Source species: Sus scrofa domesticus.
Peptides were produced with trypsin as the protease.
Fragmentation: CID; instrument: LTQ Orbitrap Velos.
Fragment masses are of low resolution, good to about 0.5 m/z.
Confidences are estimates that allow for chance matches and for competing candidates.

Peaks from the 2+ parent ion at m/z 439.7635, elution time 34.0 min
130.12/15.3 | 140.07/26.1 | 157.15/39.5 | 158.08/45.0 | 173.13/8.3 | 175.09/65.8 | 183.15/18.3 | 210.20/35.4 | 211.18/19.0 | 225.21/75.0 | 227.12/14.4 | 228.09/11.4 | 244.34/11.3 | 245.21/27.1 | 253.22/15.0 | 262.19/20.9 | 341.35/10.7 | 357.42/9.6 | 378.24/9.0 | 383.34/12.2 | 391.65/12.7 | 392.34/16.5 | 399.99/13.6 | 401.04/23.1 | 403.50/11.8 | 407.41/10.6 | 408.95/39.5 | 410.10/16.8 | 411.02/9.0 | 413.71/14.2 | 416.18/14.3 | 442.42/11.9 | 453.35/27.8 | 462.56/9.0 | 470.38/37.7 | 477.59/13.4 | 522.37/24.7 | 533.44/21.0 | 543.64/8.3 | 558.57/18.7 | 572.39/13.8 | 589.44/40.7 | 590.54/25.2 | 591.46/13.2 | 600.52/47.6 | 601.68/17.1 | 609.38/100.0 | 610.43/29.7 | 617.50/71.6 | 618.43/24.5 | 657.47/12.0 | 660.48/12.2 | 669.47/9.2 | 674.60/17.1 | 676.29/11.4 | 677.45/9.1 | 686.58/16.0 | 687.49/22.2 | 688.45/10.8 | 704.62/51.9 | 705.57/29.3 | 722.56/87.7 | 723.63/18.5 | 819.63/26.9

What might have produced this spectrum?
1. RLSLFSR	99%

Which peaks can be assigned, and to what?
157.15 y1-H2O, 175.09 y1, 245.21 y2-NH3, 253.22 b2-NH3, 262.19 y2, 357.42 b3, 453.35 b4-NH3, 470.38 b4, 522.37 y4, 609.38 y5, 610.43 y5 13C, 617.50 b5, 618.43 b5 13C, 687.49 b6-NH3, 688.45 b6-NH3 13C, 704.62 b6, 705.57 b6 13C, 722.56 y6, 723.63 y6 13C

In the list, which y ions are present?
y1, y2, y4, y5 and y6.

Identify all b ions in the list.
b3, b4, b5 and b6.

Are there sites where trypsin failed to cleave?
1 altogether: after R1.